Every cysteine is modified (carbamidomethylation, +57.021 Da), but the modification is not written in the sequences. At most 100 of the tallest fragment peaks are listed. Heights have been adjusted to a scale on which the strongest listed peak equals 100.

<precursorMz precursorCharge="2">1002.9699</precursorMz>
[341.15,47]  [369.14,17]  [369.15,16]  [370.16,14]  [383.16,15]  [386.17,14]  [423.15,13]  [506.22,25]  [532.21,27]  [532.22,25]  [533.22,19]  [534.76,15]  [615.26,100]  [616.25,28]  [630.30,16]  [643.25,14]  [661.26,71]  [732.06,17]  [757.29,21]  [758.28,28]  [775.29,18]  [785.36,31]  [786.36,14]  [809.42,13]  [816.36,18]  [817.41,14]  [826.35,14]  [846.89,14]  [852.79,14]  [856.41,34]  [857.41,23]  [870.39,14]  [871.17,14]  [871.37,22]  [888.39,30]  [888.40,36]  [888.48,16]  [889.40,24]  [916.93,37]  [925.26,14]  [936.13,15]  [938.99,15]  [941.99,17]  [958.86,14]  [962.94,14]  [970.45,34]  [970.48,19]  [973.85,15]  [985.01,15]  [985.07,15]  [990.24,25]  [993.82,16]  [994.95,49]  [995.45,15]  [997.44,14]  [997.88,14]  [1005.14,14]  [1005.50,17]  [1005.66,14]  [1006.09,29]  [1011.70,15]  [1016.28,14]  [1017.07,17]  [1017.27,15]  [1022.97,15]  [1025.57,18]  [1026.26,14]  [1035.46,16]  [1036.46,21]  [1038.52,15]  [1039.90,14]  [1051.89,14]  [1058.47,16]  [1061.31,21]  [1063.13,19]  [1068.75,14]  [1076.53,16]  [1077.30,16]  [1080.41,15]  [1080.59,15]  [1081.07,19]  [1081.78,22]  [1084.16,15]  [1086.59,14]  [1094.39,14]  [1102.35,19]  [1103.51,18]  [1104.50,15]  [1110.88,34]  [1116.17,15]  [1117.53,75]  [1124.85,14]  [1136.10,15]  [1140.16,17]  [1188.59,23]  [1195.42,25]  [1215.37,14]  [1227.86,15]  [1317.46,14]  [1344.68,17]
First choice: DGPVYENIFNAGISSFM(ox)K
P(correct): 0.99
Alternatives: nothing close
PTMs: oxidation on M17 | Chemical formula: C90H133N21O29S | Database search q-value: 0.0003 | Protein match: Ubiquinol-cytochrome-c reductase complex core protein 2, mitochondrial (P43265) | Location: 83-100 | Stretches of unproven order: D1-G2, P3-V4, G12-I13, S14-K18
Labelled peaks:
y5 615.26
y10 1117.53
b6 661.26
p-NH3++ 994.95
a4 341.15
y16++ 916.93
b8 888.40
y9 970.45
y8 856.41
y7 785.36
b7-NH3 758.28
y5 M+1 616.25
b5 532.21
y8 M+1 857.41
b8-NH3 871.37
b7-H2O 757.29
b7 775.29
b4 369.14
y12 1344.68
b9 1035.46
b6-H2O 643.25
y7 M+1 786.36
b8-H2O 870.39
y3-H2O 423.15

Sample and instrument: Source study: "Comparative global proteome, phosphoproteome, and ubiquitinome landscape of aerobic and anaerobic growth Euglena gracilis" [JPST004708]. Source species: Euglena gracilis. Sample details: strain: NIES-48; material: cells; treatment: anaerobic (sealed, dark, no shaking, 2 days); medium: nitrogen-free modified Cramer-Myers medium pH 3.5; extract: K-epsilon-GG ubiquitin remnant peptide enrichment; method: timsTOF HT, 60 min gradient, DDA. Digestion enzyme: trypsin. Expect fragment mass errors of up to 0.5 m/z.